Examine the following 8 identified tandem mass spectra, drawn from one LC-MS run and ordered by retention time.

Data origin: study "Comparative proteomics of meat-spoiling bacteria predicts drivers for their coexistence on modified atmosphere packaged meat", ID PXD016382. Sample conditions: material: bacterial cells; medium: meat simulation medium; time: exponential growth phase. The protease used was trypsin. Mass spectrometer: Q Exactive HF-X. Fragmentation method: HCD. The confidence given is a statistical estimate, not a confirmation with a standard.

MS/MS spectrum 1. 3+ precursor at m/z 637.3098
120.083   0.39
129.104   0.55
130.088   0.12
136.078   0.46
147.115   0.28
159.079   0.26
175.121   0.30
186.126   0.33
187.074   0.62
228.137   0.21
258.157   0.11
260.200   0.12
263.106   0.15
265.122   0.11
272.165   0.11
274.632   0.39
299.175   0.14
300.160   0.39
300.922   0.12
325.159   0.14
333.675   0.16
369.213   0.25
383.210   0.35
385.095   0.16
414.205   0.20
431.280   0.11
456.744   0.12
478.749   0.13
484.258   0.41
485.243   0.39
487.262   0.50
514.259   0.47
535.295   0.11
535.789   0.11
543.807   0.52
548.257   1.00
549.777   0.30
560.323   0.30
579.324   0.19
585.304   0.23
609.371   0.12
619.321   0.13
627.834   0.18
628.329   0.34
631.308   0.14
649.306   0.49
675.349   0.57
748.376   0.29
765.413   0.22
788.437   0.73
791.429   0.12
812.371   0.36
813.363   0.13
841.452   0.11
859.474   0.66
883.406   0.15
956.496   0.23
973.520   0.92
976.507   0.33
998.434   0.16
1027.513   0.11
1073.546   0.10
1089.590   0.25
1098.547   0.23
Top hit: KTHNQGVFDAYTPEM[+15.9949]R (very high)
Elemental formula: C82H124N24O27S
Calculated mass: 1908.8788 Da
Precursor error: +15.0 ppm
Fragment annotation:
120.083  immonium F
136.078  immonium Y
175.121  y1
258.157  y2-CH4SO
274.632  y4++
325.159  y5++
333.675  b6++
383.210  b7++
456.744  b8++
484.258  y4-CH4SO
514.259  b9++
548.257  y4
549.777  b10++
585.304  y5-CH4SO
631.308  b11++
649.306  y5
748.376  y6-CH4SO
765.413  b7
812.371  y6
883.406  y7
998.434  y8
1027.513  b9
1098.547  b10
Likely interfering peptide: DALNALDEQKR, charge 2, m/z 636.84; its peaks: b2 187.074, b3 300.160, b4 414.205, y3 431.280, b5 485.243, y4 560.323, y5 675.349, y6 788.437, y7 859.474, y8 973.520

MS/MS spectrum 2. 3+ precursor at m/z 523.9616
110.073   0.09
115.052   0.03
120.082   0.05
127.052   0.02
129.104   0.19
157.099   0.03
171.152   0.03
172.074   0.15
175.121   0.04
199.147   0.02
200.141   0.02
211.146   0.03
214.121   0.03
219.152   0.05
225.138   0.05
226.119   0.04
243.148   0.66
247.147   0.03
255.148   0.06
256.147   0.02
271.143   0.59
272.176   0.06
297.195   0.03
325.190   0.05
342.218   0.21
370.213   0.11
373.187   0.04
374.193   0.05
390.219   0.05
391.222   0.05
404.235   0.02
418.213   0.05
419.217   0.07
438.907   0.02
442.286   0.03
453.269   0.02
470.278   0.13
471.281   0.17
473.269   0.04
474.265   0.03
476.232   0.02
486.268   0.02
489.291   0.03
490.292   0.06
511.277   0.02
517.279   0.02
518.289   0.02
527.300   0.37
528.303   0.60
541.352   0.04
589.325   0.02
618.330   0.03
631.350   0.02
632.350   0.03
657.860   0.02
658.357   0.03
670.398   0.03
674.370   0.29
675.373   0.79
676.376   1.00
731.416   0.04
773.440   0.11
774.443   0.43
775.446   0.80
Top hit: LAAHADLAHEVGIPR (high)
Elemental formula: C69H112N22O20
Calculated mass: 1568.8423 Da
Precursor error: +13.1 ppm
Species: Carnobacterium maltaromaticum
Fragment annotation:
110.073  immonium H
175.121  y1
255.148  y2-NH3
272.176  y2
404.235  y7++
438.907  y12+++
442.286  y4
486.268  y14+++
518.289  p-NH3+++
541.352  y5
589.325  y11++
657.860  y12++
658.357  y12++ isotope
670.398  y6
674.370  b7-H2O

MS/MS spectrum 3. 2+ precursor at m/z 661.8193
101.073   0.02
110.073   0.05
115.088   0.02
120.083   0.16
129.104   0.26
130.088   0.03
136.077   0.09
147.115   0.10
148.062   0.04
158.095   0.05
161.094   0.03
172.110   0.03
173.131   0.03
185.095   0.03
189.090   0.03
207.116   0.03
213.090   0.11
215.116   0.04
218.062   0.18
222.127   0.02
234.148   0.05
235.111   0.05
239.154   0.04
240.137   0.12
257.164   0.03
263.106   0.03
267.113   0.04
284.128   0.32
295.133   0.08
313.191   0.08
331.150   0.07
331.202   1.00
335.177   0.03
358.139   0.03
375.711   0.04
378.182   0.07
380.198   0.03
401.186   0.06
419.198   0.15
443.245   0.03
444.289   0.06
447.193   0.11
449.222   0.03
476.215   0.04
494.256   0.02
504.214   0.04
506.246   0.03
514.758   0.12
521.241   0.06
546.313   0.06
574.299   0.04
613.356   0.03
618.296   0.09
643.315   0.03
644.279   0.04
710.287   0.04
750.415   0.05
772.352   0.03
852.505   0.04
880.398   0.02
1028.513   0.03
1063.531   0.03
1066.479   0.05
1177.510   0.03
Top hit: KQWGLHYDFE (very high)
Elemental formula: C63H83N15O17
Calculated mass: 1321.6091 Da
Precursor error: +11.3 ppm
Species: Carnobacterium maltaromaticum
Fragment annotation:
101.073  immonium Q
110.073  immonium H
120.083  immonium F
136.077  immonium Y
148.062  y1
239.154  b2-H2O
240.137  b2-NH3
257.164  b2
295.133  y2
375.711  b6++
443.245  b3
494.256  int(WGLH)
506.246  b8-NH3++
514.758  b8++
613.356  b5
710.287  y5
750.415  b6
880.398  y7
1028.513  b8
1066.479  y8
1177.510  y9-NH3

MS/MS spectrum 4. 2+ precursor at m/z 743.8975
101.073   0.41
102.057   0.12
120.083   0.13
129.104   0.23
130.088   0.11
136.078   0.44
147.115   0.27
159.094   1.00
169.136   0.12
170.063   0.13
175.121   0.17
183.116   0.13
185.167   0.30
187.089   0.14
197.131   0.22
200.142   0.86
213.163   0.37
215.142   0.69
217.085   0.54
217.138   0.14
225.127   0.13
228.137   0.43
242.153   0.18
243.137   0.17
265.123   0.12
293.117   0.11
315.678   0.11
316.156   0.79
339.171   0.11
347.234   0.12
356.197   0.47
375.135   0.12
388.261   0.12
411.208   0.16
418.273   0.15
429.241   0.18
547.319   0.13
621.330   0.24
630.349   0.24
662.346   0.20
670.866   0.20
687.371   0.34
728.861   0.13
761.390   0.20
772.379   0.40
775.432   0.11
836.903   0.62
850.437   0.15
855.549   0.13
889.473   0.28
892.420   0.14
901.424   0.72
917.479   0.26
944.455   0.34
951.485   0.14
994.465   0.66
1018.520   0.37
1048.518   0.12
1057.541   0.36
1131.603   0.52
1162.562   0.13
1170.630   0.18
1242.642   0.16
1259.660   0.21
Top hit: NLQLENLDEASLK (high)
Elemental formula: C63H107N17O24
Calculated mass: 1485.7675 Da
Precursor error: +8.7 ppm
Species: Carnobacterium maltaromaticum
Fragment annotation:
101.073  immonium Q
102.057  immonium E
129.104  y1-H2O
130.088  y1-NH3
147.115  y1
200.142  a2
228.137  b2
339.171  b3-NH3
347.234  y3
356.197  b3
418.273  y4
547.319  y5
621.330  y11-H2O++
662.346  y6
775.432  y7
889.473  y8
1018.520  y9
1131.603  y10
1242.642  y11-NH3
1259.660  y11

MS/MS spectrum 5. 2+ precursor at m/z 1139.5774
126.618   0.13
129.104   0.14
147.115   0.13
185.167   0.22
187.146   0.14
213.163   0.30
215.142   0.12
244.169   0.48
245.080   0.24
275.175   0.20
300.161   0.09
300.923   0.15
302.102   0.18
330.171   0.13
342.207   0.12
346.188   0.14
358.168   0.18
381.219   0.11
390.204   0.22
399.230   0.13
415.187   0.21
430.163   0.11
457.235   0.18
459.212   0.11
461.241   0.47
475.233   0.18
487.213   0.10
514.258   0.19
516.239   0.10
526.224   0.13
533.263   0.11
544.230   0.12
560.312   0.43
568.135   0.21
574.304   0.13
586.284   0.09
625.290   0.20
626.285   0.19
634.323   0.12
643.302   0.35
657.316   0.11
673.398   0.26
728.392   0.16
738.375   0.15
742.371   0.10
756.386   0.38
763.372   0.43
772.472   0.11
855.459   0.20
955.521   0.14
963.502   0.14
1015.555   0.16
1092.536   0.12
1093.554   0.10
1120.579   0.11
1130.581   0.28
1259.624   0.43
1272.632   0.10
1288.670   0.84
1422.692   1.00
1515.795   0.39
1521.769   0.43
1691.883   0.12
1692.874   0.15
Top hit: VLEDEGLVYEDNEVIVADGAK isolated at M+1 (high)
Elemental formula: C99H157N23O38
Calculated mass: 2276.1060 Da
Fragment annotation:
129.104  y1-H2O
147.115  y1
185.167  a2
213.163  b2
245.080  int(ED)
275.175  y3
300.161  int(EGL)
302.102  int(DEG)
342.207  b3
358.168  int(LED)
390.204  y4
399.230  int(EGLV)
415.187  int(DEGL)
457.235  b4
461.241  y5
487.213  int(LEDE)
560.312  y6
586.284  b5
625.290  b6-H2O
643.302  b6
673.398  y7
728.392  a7
738.375  b7-H2O
756.386  b7
772.472  y8
855.459  b8
1015.555  y10
1130.581  y11
1259.624  y12
1422.692  y13
1521.769  y14
1691.883  y16
1692.874  y16 isotope

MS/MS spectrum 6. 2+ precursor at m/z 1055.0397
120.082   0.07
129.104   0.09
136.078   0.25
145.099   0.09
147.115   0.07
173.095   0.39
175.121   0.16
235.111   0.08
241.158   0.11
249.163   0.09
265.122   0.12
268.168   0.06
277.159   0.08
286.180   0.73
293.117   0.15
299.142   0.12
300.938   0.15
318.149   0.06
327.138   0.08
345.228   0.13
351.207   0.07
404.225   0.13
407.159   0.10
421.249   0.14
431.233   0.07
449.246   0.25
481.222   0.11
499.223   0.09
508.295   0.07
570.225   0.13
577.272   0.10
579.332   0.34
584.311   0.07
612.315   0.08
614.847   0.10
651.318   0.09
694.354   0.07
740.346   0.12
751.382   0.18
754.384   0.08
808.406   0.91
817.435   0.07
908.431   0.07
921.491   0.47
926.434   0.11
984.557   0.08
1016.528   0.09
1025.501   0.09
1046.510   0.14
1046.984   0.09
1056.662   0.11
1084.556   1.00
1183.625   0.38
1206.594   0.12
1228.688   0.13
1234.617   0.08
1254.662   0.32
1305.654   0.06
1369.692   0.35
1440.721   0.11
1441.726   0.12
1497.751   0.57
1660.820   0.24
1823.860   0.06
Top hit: TAIYYGADAVYIGGDAYGLR (high)
Elemental formula: C97H141N23O30
Calculated mass: 2108.0215 Da
Precursor error: +20.6 ppm
Fragment annotation:
136.078  immonium Y
145.099  a2
173.095  b2
175.121  y1
235.111  int(AY)
249.163  int(IY-CO)
268.168  b3-H2O
277.159  int(IY)
286.180  b3
299.142  int(YY-CO)
327.138  int(YY)
345.228  y3
407.159  int(YGAD)
421.249  a4
431.233  b4-H2O
449.246  b4
508.295  y4
579.332  y5
584.311  a5
612.315  b5
651.318  b6-H2O
694.354  y6
751.382  y7
808.406  y8
908.431  b9-H2O
921.491  y9
926.434  b9
1025.501  b10
1046.510  p-NH3++
1084.556  y10
1183.625  y11
1254.662  y12
1369.692  y13
1440.721  y14
1441.726  y14 isotope
1497.751  y15
1660.820  y16

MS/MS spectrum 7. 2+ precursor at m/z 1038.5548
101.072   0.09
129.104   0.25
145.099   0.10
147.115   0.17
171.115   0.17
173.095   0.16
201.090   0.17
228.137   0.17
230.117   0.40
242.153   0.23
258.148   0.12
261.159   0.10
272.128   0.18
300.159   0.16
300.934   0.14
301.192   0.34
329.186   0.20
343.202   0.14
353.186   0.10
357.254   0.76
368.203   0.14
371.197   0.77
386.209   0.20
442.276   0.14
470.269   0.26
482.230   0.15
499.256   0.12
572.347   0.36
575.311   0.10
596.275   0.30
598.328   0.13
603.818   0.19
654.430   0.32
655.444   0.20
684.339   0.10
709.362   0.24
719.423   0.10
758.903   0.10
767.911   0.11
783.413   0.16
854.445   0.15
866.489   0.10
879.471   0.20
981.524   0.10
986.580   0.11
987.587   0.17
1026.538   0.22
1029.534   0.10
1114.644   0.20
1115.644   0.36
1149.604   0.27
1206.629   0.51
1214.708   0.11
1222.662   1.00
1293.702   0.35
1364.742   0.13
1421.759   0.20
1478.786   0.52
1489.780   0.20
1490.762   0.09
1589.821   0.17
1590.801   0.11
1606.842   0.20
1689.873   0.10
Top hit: VAAEVQGGAAPVFGIINGYDK (very high)
Elemental formula: C94H146N24O29
Calculated mass: 2075.0688 Da
Precursor error: +12.7 ppm
Species: Carnobacterium maltaromaticum
Fragment annotation:
101.072  immonium Q
129.104  y1-H2O
147.115  y1
171.115  b2
173.095  int(AE-CO)
201.090  int(AE)
228.137  int(VQ)
242.153  b3
272.128  int(AAE)
300.159  int(AEV)
343.202  a4
353.186  b4-H2O
371.197  b4
470.269  b5
482.230  y4
596.275  y5
598.328  b6
709.362  y6
783.413  b9
854.445  b10
879.471  y8
1026.538  y9
1222.662  y11
1293.702  y12
1364.742  y13
1421.759  y14
1478.786  y15
1589.821  y16-NH3
1606.842  y16

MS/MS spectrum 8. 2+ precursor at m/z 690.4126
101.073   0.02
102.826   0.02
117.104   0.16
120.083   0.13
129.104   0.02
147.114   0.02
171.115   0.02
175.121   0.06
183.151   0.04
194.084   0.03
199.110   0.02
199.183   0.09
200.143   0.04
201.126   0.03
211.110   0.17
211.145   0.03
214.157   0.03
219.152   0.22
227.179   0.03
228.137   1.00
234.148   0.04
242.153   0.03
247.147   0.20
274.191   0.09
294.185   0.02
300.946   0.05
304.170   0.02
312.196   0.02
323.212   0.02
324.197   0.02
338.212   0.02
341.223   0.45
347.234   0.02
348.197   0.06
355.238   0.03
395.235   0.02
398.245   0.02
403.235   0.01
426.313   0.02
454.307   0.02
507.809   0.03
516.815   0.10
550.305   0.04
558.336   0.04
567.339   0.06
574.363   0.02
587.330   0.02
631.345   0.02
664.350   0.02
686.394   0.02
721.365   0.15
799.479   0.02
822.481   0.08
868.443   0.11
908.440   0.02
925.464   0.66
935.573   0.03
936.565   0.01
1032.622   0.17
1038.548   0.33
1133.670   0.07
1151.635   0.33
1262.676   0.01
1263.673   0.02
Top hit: FVTPLTFQVLSK (very high)
Elemental formula: C67H106N14O17
Calculated mass: 1378.7860 Da
Precursor error: +17.8 ppm
Fragment annotation:
101.073  immonium Q
120.083  immonium F
129.104  y1-H2O
147.114  y1
219.152  a2
234.148  y2
247.147  b2
294.185  int(TPL-H2O)
312.196  int(TPL)
347.234  y3
348.197  b3
403.235  y7-NH3++
507.809  y9-H2O++
516.815  y9++
558.336  b5
567.339  y10++
574.363  y5
587.330  int(PLTFQ)
686.394  int(PLTFQV)
822.481  y7
935.573  y8
1032.622  y9
1133.670  y10
Likely interfering peptide: VQLIGFGNFEVR, charge 2, m/z 689.89; its peaks: y1 175.121, b2 228.137, y2 274.191, b3 341.223, b4 454.307, y4 550.305, y5 664.350, y7 868.443, y8 925.464, y9 1038.548, y10 1151.635